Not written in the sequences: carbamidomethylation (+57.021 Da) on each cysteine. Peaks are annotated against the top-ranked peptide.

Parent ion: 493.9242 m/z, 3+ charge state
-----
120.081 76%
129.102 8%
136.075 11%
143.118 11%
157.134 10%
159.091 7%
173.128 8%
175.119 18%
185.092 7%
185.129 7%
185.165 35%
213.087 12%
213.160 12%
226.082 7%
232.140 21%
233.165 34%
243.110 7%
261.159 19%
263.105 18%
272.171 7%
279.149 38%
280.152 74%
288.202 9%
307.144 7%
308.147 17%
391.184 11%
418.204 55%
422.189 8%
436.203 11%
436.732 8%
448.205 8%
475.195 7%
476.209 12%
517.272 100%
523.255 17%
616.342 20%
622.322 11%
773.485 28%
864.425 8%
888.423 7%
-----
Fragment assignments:
175.12: y1
232.14: y2
418.20: y4
517.27: y5
616.34: y6
261.16: b2
523.26: b4
622.32: b5
864.43: b7
233.17: a2
243.11: int NQ
263.11: int FD
120.08: imm F
Best candidate: FLFDVNQVVGEGR, high, 99%
Formula: C67H102N18O20
Precursor mass error: -0.7 ppm
Matched intensity: 51%
Neutral mass: 1478.751 Da
Stretches of unproven order: F1-L2, F3-D4, N6-Q7, G10-E11

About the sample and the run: Sample conditions: organism: Synechococcus; treatment: cyanophage infection. The proteins underwent trypsin digestion. MS/MS on Q Exactive, fragmentation by HCD.